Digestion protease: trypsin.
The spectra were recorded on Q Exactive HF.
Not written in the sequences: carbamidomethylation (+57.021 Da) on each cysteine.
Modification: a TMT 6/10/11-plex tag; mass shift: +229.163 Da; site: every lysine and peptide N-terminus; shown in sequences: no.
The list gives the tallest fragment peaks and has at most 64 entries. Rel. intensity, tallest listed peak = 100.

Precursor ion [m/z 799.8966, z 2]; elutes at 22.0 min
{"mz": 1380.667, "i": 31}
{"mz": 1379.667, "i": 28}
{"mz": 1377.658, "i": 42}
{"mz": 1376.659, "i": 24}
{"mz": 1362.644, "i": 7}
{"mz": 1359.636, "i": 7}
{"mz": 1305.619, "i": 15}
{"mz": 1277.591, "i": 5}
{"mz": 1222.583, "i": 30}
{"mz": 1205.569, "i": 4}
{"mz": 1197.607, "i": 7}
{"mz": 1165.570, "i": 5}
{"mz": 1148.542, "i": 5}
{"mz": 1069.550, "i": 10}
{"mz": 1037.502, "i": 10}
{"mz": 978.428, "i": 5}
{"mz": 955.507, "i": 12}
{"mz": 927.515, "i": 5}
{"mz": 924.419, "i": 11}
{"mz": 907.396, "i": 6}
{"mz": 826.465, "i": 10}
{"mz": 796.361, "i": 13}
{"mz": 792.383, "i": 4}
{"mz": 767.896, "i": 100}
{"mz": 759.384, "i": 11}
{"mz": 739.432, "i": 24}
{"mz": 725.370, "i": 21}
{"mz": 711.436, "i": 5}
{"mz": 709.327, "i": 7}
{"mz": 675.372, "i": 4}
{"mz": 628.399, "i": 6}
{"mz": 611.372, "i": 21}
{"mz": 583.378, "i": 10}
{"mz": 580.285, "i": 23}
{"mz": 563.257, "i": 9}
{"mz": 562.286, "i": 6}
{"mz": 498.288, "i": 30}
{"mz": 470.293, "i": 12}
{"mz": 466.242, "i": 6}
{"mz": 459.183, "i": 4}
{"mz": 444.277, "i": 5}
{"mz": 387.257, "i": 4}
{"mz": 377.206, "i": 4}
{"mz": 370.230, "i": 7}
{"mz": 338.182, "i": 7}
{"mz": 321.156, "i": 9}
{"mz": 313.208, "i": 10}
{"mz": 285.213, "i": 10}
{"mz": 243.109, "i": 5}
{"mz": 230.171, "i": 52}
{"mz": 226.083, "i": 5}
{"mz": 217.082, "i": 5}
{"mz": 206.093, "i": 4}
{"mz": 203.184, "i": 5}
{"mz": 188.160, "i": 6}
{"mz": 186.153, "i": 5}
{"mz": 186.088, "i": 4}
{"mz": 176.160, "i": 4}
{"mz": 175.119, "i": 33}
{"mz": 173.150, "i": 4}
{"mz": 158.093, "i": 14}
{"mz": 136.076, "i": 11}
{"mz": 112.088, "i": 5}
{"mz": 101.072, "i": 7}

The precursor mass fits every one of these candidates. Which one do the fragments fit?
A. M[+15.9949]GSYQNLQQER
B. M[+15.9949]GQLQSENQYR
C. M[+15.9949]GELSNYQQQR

Selected: B, M[+15.9949]GQLQSENQYR. Matched b and y ions stand at 4 for A, 13 for B and 4 for C.

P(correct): 99%
Assigned peaks: 767.896 p-CH4SO^2 | 230.171 intact tag | 175.119 y1 | 1222.583 y10 | 498.288 b3-CH4SO | 739.432 b5-CH4SO | 580.285 y4 | 611.372 b4-CH4SO | 158.093 y1-NH3 | 796.361 y6 | 955.507 b7-CH4SO | 136.076 imm Y | 924.419 y7 | 1037.502 y8 | 1069.550 b8-CH4SO | 826.465 b6-CH4SO | 563.257 y4-NH3 | 321.156 y2-NH3 | 709.327 y5 | 338.182 y2 | 101.072 imm Q | 370.230 b2-CH4SO | 1197.607 b9-CH4SO | 562.286 b3 | 466.242 y3 | 907.396 y7-NH3 | 112.088 imm R-NH3 | 1148.542 y9-NH3 | 1165.570 y9 | 675.372 b4 | 459.183 internal-QSEN | 377.206 b1